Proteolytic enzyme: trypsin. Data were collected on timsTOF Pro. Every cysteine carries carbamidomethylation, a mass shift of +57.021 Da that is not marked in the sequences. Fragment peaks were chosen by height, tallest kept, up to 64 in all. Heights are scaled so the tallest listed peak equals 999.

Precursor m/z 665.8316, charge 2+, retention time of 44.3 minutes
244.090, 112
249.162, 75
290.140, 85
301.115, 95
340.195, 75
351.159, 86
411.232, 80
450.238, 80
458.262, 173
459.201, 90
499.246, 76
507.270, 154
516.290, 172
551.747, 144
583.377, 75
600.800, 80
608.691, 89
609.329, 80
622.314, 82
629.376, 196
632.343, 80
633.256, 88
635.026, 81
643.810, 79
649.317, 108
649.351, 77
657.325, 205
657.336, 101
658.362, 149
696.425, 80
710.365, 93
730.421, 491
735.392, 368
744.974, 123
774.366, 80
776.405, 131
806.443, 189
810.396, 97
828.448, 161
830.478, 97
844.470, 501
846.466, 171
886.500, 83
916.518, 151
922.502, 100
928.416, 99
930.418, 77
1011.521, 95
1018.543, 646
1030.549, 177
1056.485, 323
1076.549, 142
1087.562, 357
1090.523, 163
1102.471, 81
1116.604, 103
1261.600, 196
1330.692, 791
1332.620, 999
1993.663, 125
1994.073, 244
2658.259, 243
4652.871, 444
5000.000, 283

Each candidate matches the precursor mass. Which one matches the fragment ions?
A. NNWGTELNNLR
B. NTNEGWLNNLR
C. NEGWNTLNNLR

Choice C (NEGWNTLNNLR).

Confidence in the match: high, 99%
Peak assignments:
516.290,y4
629.376,y5
730.421,y6
844.470,y7
1030.549,y8
1087.562,y9
244.090,b2
301.115,b3
507.270,y8-NH3^2+
657.325,prec-NH3^2+
459.201,int GWNT